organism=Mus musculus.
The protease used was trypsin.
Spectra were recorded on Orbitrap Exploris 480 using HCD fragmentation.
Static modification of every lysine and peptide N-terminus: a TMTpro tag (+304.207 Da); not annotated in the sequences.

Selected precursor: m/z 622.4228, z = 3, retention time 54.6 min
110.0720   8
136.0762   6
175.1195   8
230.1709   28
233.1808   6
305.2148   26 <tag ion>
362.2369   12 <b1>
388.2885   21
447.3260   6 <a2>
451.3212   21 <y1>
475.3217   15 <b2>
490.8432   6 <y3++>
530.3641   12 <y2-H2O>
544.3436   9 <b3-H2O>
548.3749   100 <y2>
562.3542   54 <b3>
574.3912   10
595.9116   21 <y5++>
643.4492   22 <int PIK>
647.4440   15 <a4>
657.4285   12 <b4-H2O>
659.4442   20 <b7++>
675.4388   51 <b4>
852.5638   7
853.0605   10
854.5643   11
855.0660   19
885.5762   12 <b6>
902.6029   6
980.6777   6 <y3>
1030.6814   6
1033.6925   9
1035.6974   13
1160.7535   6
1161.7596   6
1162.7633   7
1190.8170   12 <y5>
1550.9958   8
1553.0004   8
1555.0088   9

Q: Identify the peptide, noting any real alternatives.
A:
1) GLSLPIKPK, secure

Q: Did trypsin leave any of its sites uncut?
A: No, none.

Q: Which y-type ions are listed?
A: y1, y2, y3 and y5.